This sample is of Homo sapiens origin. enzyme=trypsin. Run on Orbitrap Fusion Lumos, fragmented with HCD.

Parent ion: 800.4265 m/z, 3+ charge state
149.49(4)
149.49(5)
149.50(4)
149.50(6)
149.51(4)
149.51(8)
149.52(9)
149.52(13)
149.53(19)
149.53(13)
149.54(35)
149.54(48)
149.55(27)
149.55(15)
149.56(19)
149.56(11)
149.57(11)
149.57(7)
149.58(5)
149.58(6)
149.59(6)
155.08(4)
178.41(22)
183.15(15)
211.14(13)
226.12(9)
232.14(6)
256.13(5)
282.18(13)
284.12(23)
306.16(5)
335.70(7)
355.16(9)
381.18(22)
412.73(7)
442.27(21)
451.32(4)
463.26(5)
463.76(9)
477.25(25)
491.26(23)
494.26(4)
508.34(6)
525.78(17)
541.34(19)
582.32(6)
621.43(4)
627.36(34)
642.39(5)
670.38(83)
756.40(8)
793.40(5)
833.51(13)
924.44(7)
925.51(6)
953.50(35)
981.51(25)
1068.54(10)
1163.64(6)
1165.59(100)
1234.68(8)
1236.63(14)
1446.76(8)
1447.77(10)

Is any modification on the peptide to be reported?
Yes - a TMTpro tag on the N-terminus.

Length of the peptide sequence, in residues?
The peptide has 20 residues.

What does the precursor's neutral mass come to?
Neutral mass = 3 × (m/z − 1.00728) = 2398.258 Da.

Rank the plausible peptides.
* [TMTpro]-HVEPGEPLAPSPQEPQAVGR - secure, 99%

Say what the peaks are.
155.08 → int. PG
183.15 → int. PL-CO
211.14 → int. PL
226.12 → int. PQ
232.14 → y2
256.13 → int. APS
282.18 → int. PLA
284.12 → int. EPG
335.70 → b3++
355.16 → int. PQE
381.18 → int. PGEP
412.73 → b5++
442.27 → b1
477.25 → b6++
491.26 → y9++
494.26 → int. PGEPL
525.78 → b7++
541.34 → b2
582.32 → b8++
627.36 → y6
642.39 → a3
670.38 → b3
756.40 → y7
925.51 → a6
953.50 → b6
981.51 → y9
1068.54 → y10
1163.64 → b8
1165.59 → y11
1234.68 → b9
1236.63 → y12
1446.76 → y14
1447.77 → y14 isotope

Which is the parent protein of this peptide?
Cell growth regulator with EF hand domain protein 1 (CGREF1, Q99674), residues 149 to 168.

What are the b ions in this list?
b1, b2, b3, b5, b6, b7, b8 and b9.

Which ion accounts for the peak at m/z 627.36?
The peak at m/z 627.36 is y6: the last 6 residues (PQAVGR), charge 1+.

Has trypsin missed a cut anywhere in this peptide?
No, none.